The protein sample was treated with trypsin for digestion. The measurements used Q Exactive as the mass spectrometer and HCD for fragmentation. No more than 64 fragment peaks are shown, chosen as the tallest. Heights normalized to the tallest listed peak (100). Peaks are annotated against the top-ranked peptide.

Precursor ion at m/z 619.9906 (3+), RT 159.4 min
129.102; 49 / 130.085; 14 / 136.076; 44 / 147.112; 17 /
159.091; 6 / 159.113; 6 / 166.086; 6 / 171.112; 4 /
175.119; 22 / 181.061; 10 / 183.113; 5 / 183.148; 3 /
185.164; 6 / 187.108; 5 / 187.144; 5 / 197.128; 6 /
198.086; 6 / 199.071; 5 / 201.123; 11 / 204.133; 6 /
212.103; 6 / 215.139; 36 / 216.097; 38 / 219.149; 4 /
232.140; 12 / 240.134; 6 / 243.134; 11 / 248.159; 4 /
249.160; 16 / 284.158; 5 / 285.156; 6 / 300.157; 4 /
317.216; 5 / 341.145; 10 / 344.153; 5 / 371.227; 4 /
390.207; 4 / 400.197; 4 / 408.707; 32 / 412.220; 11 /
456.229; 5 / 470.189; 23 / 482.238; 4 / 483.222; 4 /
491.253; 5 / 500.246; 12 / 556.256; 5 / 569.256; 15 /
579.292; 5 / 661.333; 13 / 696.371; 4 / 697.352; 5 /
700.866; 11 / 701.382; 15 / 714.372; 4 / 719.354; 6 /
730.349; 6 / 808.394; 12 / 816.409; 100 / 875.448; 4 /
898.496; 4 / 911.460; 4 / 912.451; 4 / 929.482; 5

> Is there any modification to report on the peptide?
Negative.

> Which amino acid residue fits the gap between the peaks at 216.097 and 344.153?
Gap: 128.056 | Match: glutamine (Q) | Residue mass: 128.059

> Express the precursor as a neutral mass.
1856.950 Da, the result of (m/z minus 1.00728) times 3.

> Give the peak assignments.
147.112 [y1]; 248.159 [y2]; 719.354 [y6]; 816.409 [y7]; 408.707 [y7^2]; 216.097 [b2]; 344.153 [b3]; 500.246 [b5]; 714.372 [b7]; 129.102 [y1-H2O]; 130.085 [y1-NH3]; 400.197 [y7-NH3^2]; 198.086 [b2-H2O]; 199.071 [b2-NH3]; 482.238 [b5-H2O]; 483.222 [b5-NH3]; 696.371 [b7-H2O]; 697.352 [b7-NH3]; 911.460 [b9-H2O]; 912.451 [b9-NH3]; 929.482 [p^2]; 285.156 [QGV internal]; 341.145 [PNE internal]; 371.227 [GVLT internal]; 470.189 [PNEE internal]; 569.256 [PNEEV internal]

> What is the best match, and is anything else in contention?
SQQGVLTNTLPNEEVTK, probability 0.99

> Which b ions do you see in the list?
b2, b3, b5 and b7.